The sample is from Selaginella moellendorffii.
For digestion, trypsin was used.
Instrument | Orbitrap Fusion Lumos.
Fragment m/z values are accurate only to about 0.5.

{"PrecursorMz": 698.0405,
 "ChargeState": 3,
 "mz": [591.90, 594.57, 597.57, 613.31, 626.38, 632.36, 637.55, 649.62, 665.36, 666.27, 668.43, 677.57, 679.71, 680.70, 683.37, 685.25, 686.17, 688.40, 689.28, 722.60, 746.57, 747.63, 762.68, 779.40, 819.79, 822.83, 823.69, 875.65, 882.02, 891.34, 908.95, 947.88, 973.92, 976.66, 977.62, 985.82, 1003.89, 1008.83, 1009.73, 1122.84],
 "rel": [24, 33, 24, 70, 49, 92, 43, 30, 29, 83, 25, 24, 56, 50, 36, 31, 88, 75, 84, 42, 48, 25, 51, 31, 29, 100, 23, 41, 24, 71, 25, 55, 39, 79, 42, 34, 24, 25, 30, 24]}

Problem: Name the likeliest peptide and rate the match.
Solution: {"VVLHSILGPSITEFDHAEK": "confident, 99%"}

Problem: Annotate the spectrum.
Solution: 746.57 y6, 875.65 y7 +E, 976.66 y8 +T, 637.55 y11++ +PSI, 666.27 y12++ +G, 722.60 y13++ +L, 779.40 y14++ +I, 822.83 y15++ +S, 891.34 y16++ +H, 947.88 y17++ +L, 632.36 y17+++, 649.62 b6, 762.68 b7 +L, 819.79 b8 +G, 1003.89 b10 +PS, 973.92 b18++, 665.36 y18+++ or b13-H2O++, 977.62 y8 isotope

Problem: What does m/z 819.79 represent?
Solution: The peak at m/z 819.79 belongs to b8, i.e. the first 8 residues (VVLHSILG), charge 1+.

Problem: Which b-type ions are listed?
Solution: b6, b7, b8, b10 and b18.

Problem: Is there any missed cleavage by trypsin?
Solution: Zero.

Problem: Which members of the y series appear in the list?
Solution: y6, y7, y8, y11, y12, y13, y14, y15, y16 and y17.